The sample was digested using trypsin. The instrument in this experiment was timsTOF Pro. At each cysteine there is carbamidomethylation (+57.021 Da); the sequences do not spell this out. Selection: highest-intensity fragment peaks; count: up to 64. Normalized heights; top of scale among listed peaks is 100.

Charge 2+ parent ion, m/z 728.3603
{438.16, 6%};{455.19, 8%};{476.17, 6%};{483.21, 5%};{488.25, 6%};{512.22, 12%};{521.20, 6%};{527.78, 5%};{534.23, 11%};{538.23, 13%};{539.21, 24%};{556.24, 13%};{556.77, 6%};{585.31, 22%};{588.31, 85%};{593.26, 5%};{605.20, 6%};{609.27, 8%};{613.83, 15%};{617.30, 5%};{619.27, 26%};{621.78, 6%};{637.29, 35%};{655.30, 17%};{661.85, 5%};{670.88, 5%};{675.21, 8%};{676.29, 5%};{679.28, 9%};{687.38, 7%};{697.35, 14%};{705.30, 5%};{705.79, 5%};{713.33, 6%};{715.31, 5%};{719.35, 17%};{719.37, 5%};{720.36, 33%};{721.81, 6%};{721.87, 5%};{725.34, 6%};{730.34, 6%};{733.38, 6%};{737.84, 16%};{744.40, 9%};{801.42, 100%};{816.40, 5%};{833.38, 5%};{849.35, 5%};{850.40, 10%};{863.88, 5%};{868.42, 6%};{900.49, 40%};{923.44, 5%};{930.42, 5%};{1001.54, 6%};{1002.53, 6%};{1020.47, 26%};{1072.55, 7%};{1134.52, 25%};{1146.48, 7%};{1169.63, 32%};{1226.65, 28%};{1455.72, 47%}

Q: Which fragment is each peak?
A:
588.31  y6
687.38  y7 +V
744.40  y8 +G
801.42  y9 +G
900.49  y10 +V
1001.54  y11 +T
1169.63  y13 +PA
585.31  y13^2+
1226.65  y14 +G
613.83  y14^2+
455.19  b5
556.24  b6 +T
655.30  b7 +V
868.42  b10 +GGV
527.78  y12-H2O^2+
661.85  y15-H2O^2+
438.16  b5-NH3
538.23  b6-H2O
539.21  b6-NH3
637.29  b7-H2O
850.40  b10-H2O
719.35  parent-H2O^2+
1455.72  parent

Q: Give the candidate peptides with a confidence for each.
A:
1. DNGPATVGGVPTGASR (prob. 99%)

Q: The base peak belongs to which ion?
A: The peak at m/z 801.42 belongs to y9, i.e. the last 9 residues (GGVPTGASR), charge 1+.